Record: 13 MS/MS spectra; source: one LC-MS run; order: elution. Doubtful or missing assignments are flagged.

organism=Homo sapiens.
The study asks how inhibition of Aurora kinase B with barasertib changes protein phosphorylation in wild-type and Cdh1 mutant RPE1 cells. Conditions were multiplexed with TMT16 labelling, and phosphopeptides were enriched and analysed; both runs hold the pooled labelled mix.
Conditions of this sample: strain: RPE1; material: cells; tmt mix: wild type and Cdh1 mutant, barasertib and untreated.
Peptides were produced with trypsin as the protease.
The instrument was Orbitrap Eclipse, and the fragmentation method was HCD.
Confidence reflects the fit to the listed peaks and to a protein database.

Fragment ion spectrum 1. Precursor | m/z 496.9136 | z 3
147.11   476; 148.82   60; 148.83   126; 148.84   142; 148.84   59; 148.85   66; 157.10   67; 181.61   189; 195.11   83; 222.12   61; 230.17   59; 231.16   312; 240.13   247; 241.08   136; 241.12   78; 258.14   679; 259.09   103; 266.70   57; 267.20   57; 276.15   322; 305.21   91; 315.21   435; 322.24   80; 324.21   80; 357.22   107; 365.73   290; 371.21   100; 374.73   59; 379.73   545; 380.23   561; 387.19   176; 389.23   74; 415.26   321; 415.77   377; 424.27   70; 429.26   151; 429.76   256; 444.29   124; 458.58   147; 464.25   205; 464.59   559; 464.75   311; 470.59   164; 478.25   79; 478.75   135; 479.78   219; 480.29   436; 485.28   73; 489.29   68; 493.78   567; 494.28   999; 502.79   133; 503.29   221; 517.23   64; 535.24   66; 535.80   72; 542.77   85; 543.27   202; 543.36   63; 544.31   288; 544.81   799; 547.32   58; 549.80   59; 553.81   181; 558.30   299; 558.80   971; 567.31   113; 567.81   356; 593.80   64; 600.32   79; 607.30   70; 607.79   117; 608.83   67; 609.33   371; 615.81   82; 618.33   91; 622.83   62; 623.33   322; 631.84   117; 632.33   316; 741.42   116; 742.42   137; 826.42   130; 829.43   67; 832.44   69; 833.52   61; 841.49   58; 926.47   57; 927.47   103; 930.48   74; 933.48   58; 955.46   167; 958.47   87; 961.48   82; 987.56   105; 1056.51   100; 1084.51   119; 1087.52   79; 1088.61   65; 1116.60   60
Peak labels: none
Candidate peptides: no peptide assigned

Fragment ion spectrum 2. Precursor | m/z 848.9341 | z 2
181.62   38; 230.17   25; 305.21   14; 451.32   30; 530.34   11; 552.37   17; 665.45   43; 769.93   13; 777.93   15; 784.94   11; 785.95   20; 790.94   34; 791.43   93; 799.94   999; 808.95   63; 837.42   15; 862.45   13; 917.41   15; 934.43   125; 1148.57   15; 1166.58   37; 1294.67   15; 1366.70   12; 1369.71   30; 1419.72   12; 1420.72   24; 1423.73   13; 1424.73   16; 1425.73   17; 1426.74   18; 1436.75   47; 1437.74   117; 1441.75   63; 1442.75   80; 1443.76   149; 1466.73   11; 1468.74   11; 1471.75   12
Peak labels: y1 (451.32); y2 (552.37); y3 (665.45); b2-H3PO4 (530.34); b5-H3PO4 (934.43); b7-H3PO4 (1148.57); parent-H3PO4++ (799.94); tag ion (305.21)
Candidate peptides:
  [TMTpro]-S[Phospho]REC[Carbamidomethyl]DITK[TMTpro], probability 75%
  something else, probability 25%

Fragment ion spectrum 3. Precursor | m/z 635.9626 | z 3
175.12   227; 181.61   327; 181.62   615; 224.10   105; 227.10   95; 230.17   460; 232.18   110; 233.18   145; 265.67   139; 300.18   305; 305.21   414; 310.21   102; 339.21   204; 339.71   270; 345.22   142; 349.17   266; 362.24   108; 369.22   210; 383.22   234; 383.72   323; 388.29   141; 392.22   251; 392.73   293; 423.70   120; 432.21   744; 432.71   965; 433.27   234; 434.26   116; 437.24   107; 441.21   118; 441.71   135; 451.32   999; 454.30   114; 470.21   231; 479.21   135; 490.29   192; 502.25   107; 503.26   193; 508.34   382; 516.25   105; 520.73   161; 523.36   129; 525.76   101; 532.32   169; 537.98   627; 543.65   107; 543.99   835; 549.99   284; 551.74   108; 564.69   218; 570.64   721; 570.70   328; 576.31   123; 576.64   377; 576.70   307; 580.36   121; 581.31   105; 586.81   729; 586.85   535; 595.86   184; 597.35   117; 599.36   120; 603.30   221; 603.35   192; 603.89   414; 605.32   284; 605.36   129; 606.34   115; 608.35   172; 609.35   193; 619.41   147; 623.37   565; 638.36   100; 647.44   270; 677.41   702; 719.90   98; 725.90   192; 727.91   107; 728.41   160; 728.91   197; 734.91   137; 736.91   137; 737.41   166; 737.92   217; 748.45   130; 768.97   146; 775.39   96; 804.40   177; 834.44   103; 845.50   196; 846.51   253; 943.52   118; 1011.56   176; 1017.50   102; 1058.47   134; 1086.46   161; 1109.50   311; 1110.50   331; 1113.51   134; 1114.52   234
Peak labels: none
Candidate peptides: no confident match

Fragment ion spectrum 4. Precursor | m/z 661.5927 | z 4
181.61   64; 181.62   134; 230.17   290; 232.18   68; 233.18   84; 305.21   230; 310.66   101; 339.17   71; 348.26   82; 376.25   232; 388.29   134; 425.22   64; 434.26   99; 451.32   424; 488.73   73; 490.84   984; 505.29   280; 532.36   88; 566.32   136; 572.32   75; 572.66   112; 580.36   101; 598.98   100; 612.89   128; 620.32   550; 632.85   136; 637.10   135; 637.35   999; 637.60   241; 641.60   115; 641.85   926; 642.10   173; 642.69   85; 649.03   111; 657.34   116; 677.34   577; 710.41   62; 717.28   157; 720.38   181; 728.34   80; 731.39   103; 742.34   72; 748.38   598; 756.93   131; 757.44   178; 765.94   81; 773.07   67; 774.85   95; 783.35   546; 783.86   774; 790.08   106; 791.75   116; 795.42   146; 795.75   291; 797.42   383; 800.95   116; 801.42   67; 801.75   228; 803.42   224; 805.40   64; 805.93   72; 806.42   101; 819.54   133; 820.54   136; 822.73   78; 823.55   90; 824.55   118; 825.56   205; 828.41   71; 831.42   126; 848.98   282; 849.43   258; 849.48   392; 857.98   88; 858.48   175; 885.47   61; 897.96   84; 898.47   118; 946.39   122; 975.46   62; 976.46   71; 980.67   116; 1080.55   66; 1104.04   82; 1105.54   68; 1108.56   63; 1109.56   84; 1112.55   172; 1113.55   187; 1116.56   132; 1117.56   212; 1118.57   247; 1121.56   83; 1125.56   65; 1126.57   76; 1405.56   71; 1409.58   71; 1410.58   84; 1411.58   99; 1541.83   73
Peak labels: none
Candidate peptides: unidentified

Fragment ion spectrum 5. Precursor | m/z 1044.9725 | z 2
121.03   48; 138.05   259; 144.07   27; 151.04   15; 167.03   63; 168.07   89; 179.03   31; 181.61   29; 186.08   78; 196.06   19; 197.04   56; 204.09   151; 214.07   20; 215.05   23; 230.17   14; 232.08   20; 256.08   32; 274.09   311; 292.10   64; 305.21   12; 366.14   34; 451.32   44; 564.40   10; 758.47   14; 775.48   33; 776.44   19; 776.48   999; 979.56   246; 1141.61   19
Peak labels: none
Candidate peptides: none found

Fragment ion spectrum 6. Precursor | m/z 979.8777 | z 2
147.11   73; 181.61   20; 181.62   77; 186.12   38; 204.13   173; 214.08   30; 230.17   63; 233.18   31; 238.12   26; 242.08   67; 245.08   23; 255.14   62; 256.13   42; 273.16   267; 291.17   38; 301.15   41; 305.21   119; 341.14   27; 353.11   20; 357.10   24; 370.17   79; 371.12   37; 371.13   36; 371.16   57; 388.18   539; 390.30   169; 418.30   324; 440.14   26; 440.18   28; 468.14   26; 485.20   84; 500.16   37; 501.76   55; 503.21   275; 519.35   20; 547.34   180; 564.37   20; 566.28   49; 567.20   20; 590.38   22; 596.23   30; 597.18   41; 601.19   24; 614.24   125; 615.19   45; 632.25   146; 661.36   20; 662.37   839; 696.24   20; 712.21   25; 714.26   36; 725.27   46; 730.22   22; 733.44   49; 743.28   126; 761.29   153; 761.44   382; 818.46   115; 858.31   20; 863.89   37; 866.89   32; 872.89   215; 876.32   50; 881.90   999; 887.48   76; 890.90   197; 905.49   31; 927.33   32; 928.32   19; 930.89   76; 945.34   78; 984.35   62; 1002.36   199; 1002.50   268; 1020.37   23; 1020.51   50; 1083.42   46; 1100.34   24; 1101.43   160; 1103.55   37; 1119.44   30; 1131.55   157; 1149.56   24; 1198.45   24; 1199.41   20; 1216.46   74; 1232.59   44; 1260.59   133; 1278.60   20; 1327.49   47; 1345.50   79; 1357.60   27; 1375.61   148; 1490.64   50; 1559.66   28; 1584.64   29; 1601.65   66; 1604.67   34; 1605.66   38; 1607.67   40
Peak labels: none
Candidate peptides: not identified

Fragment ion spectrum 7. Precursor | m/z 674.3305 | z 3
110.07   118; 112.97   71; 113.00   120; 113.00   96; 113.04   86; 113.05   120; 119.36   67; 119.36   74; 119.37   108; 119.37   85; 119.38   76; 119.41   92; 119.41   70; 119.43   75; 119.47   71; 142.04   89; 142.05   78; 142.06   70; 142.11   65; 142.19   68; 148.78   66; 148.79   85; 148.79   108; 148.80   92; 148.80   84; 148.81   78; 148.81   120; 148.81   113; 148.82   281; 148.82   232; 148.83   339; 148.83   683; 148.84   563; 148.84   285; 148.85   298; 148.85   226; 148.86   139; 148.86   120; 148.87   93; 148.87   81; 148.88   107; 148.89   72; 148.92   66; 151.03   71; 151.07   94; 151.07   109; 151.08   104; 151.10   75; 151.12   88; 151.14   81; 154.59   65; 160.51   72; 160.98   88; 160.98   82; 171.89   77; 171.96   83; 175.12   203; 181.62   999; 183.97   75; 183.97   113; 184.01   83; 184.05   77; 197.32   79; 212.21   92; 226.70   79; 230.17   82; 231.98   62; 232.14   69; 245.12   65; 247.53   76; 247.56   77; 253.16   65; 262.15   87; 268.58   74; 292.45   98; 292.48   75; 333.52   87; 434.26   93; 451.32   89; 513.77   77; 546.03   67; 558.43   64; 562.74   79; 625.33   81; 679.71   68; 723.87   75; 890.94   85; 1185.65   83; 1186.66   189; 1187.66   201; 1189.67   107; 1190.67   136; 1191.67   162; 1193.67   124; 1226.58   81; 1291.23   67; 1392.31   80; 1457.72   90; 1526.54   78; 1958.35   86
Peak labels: none
Candidate peptides: no reliable match

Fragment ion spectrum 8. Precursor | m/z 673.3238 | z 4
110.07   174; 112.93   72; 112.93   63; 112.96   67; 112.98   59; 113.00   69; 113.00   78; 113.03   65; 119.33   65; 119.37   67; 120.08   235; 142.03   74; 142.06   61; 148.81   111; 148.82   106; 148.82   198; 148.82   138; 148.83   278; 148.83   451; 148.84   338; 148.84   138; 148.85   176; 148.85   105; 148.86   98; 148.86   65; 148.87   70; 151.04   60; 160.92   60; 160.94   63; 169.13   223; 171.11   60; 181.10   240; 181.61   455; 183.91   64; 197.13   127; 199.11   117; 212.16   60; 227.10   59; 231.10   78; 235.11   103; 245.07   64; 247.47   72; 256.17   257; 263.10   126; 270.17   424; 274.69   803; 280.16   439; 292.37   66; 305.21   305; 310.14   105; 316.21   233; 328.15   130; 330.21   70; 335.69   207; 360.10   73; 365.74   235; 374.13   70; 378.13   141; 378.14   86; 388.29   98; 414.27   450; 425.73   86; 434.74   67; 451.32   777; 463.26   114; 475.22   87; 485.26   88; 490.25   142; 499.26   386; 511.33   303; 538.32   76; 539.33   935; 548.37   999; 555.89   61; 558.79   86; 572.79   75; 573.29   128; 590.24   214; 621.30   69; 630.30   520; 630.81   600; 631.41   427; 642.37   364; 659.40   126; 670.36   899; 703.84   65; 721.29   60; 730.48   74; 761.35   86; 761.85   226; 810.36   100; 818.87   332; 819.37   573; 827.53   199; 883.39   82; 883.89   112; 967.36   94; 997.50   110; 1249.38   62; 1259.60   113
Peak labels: none
Candidate peptides: none found

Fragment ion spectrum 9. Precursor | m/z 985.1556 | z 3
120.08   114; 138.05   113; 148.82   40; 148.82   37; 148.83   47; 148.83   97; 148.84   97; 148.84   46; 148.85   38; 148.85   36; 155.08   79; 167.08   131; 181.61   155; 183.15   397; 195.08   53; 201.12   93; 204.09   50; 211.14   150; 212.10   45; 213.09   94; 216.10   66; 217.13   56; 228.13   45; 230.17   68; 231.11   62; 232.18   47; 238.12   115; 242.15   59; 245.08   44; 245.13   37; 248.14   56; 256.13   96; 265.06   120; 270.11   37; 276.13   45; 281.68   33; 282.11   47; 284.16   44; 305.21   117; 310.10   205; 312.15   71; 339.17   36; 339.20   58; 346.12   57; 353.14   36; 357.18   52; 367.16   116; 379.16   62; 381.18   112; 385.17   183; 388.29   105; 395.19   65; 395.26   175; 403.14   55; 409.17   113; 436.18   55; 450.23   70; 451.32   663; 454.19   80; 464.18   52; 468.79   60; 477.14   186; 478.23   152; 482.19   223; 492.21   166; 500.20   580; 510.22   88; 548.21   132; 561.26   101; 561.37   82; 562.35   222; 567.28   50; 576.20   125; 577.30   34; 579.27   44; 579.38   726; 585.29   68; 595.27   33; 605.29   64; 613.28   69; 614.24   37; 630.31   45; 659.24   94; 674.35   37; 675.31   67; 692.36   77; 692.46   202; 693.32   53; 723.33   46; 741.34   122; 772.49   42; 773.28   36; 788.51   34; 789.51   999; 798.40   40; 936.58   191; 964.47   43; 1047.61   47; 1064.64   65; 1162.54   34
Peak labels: none
Candidate peptides: no confident match

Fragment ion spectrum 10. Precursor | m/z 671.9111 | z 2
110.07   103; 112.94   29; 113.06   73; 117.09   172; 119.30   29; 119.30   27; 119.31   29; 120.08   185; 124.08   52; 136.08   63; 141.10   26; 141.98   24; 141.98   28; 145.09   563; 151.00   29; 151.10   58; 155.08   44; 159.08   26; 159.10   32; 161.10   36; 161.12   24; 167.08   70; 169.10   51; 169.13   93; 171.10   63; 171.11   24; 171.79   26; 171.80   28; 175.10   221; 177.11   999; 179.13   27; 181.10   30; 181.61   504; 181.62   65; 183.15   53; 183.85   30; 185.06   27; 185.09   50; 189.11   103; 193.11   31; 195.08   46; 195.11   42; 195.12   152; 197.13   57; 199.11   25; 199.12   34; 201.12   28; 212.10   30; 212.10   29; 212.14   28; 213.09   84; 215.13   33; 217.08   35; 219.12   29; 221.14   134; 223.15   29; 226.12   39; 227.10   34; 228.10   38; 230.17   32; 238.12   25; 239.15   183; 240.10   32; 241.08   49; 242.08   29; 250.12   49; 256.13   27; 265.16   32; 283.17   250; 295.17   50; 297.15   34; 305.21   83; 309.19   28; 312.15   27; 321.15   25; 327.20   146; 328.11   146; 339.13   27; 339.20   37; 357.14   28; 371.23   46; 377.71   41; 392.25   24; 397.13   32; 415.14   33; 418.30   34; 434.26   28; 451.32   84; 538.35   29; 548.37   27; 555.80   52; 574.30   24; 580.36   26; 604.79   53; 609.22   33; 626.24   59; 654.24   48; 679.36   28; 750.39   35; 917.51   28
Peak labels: none
Candidate peptides: none found

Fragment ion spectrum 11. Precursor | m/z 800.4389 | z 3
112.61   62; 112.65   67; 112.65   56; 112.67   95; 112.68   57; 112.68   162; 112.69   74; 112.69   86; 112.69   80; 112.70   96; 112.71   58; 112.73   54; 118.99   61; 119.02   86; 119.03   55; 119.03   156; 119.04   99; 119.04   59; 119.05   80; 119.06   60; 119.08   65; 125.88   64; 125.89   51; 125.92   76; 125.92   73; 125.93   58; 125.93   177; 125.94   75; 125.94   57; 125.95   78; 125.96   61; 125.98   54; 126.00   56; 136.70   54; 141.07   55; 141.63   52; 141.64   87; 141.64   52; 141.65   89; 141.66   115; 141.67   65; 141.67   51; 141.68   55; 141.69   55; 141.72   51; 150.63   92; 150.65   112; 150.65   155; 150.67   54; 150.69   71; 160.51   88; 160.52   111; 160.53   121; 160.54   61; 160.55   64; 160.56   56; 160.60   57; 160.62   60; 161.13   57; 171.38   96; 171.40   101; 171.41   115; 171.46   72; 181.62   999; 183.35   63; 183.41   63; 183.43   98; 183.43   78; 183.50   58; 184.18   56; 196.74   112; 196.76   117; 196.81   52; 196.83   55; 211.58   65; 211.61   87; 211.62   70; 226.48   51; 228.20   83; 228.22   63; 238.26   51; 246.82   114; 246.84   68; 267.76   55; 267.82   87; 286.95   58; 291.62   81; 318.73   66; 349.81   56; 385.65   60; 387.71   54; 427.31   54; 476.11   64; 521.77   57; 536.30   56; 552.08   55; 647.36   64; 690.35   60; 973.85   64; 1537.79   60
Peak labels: none
Candidate peptides: unidentified

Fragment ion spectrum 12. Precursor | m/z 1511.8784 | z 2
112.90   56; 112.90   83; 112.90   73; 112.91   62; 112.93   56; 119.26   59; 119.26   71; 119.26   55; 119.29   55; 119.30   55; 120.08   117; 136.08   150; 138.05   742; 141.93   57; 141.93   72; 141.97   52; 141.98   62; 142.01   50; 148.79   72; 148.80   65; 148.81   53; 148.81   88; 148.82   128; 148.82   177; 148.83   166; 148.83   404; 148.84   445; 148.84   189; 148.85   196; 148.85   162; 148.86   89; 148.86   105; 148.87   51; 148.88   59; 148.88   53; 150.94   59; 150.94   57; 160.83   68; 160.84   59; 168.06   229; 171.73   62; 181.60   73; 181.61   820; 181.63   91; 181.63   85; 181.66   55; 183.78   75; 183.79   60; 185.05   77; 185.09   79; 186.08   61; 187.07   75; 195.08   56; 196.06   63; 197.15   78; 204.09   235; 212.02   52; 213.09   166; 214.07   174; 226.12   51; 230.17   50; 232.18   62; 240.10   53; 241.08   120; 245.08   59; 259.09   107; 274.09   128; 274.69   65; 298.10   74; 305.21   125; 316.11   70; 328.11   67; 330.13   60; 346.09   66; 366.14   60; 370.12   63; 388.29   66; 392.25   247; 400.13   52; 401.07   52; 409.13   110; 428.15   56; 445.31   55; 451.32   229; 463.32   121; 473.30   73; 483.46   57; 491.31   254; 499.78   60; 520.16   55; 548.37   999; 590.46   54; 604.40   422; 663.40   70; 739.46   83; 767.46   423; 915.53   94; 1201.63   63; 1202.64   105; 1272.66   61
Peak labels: none
Candidate peptides: unknown

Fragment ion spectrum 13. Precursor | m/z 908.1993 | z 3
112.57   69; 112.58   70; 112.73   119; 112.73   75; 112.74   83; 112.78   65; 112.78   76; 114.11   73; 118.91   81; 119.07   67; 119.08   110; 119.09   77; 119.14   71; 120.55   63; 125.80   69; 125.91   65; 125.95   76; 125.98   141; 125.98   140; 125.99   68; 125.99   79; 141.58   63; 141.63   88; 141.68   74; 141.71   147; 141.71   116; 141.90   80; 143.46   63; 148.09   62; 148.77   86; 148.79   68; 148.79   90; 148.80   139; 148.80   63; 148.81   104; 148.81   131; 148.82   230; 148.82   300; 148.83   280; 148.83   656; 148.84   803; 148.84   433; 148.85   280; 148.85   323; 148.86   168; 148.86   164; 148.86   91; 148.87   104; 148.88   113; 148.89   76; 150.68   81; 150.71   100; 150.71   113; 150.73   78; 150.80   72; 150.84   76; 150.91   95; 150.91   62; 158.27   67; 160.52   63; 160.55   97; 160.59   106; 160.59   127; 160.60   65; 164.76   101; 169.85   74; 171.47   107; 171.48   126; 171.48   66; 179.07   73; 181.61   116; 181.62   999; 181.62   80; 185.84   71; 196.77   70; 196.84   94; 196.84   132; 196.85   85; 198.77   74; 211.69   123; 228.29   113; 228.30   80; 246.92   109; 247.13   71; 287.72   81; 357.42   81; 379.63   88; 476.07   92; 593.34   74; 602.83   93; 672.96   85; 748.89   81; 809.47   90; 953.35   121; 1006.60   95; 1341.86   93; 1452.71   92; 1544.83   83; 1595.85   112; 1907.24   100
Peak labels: none
Candidate peptides: unknown